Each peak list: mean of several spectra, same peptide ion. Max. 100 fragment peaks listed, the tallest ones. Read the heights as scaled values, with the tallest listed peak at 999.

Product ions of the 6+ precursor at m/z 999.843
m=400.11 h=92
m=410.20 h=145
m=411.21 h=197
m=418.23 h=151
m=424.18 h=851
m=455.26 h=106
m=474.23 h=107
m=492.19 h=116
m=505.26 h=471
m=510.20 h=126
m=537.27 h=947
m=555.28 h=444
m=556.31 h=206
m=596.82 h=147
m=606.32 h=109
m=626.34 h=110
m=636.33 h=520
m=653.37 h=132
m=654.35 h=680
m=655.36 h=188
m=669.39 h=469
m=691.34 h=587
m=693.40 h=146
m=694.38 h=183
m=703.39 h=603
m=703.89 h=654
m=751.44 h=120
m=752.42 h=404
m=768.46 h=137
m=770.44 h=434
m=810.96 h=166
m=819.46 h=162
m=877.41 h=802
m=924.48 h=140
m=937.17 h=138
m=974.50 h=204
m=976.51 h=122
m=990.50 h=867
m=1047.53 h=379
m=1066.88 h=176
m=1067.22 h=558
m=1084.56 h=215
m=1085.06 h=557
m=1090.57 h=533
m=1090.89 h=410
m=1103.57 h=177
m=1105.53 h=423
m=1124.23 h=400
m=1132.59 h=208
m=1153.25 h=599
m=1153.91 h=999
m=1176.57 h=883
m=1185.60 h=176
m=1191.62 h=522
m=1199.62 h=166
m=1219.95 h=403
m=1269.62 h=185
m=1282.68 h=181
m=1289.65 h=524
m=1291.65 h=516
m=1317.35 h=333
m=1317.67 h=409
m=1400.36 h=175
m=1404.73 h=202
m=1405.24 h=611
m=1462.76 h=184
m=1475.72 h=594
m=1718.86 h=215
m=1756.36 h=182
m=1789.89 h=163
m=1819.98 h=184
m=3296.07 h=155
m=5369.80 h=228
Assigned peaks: 505.26: y(4), 691.34: y(5), 877.41: y(6), 990.50: y(7), 1105.53: y(8), 1176.57: y(9), 1289.65: y(10), 1475.72: y(11), 1084.56: y(18)²⁺, 1404.73: y(23)²⁺, 1066.88: y(27)³⁺, 1090.57: y(28)³⁺, 1124.23: y(29)³⁺, 1153.25: y(30)³⁺, 1219.95: y(32)³⁺, 555.28: b(6), 654.35: b(7), 819.46: b(16)²⁺, 424.18: b(5)-H2O, 537.27: b(6)-H2O, 636.33: b(7)-H2O, 1191.62: b(12)-H2O, 596.82: b(12)-NH3²⁺, 703.39: b(14)-H2O²⁺, 703.89: b(14)-NH3²⁺, 626.34: a(7), 1199.62: precursor⁵⁺, 455.26: int. KPTQ, 510.20: int. TC[+57.0215]TF, 655.36: b(7)+i, 1067.22: y(27)³⁺+i, 1090.89: y(28)³⁺+i, 1405.24: y(23)²⁺+i
Top candidate: ESGPALVKPTQTLTLTC[+57.0215]TFSGFSLSTAGM[+15.9949]SVGWIRQPPGKALEWLADIWWDDKK (85%)
Formula: C273H418N68O80S2
Theoretical neutral mass: 5993.0172 Da
Stretches of unproven order: E1-L6, K8-T16, C17-F22, S23-L24, G28-V31, G32-Q36, P37-E43, D51-K54

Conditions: Fragmentation by HCD.